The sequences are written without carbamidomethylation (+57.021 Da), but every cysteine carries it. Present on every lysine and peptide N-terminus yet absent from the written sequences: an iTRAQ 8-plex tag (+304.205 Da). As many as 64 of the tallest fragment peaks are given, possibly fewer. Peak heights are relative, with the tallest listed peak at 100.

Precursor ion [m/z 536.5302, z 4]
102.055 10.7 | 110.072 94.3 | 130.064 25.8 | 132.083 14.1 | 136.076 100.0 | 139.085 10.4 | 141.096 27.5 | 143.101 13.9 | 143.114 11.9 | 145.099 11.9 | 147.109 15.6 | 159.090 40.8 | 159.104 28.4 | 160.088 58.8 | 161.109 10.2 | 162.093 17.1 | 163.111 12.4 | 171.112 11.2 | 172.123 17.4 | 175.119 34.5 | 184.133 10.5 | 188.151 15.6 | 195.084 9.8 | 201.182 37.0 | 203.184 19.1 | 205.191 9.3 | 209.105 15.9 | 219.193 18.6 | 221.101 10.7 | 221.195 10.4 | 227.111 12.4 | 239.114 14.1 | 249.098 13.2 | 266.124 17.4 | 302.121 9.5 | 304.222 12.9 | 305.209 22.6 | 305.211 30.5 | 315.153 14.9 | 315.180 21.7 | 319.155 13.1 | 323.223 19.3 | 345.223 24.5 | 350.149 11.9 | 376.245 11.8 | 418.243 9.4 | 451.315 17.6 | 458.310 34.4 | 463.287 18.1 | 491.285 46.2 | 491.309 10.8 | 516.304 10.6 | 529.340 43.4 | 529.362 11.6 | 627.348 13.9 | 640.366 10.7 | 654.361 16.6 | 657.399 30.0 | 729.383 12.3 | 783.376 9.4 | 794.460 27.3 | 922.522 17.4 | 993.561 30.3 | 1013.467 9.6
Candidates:
1) WYEETHAQHQALGIR | firm, 99%
Mods: only the fixed ones; Calculated mass: 2142.0913 Da; Precursor error: +0.2 ppm; Share of listed intensity explained: 48%; Bond coverage: 10 of 14; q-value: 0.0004; Measured neutral mass: 2142.092 Da; Stretches of unproven order: E3-H6, G13-I14
Matched peaks:
102.055 10.7 (immonium E) | 110.072 94.3 (immonium H) | 130.064 25.8 (?) | 132.083 14.1 (?) | 136.076 100.0 (immonium Y) | 139.085 10.4 (?) | 141.096 27.5 (?) | 143.101 13.9 (?) | 143.114 11.9 (?) | 145.099 11.9 (?) | 147.109 15.6 (?) | 159.090 40.8 (immonium W) | 159.104 28.4 (?) | 160.088 58.8 (?) | 161.109 10.2 (?) | 162.093 17.1 (?) | 163.111 12.4 (?) | 171.112 11.2 (internal LG) | 172.123 17.4 (?) | 175.119 34.5 (y1) | 184.133 10.5 (?) | 188.151 15.6 (?) | 195.084 9.8 (?) | 201.182 37.0 (?) | 203.184 19.1 (?) | 205.191 9.3 (?) | 209.105 15.9 (?) | 219.193 18.6 (?) | 221.101 10.7 (internal TH-H2O) | 221.195 10.4 (?) | 227.111 12.4 (?) | 239.114 14.1 (internal TH) | 249.098 13.2 (?) | 266.124 17.4 (internal QH) | 302.121 9.5 (?) | 304.222 12.9 (?) | 305.209 22.6 (?) | 305.211 30.5 (cleaved tag) | 315.153 14.9 (?) | 315.180 21.7 (?) | 319.155 13.1 (?) | 323.223 19.3 (?) | 345.223 24.5 (y3) | 350.149 11.9 (?) | 376.245 11.8 (?) | 418.243 9.4 (?) | 451.315 17.6 (?) | 458.310 34.4 (y4) | 463.287 18.1 (?) | 491.285 46.2 (b1) | 491.309 10.8 (?) | 516.304 10.6 (?) | 529.340 43.4 (y5) | 529.362 11.6 (?) | 627.348 13.9 (?) | 640.366 10.7 (y6-NH3) | 654.361 16.6 (b2) | 657.399 30.0 (y6) | 729.383 12.3 (?) | 783.376 9.4 (?) | 794.460 27.3 (y7) | 922.522 17.4 (y8) | 993.561 30.3 (y9) | 1013.467 9.6 (?)

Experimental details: Species sampled: Mus musculus. Experimental condition: material: cultured fibroblast cells; time: 24 h treatment; medium: DMEM with 10% fetal bovine serum; mixed in run: normal NIH-3T3 and Ras-transformed NIH-3T3 cells treated with vehicle (DMSO), geldanamycin, PU-H71 or pochoxime A. Protein digestion was performed with trypsin. Source instrument: TripleTOF 5600.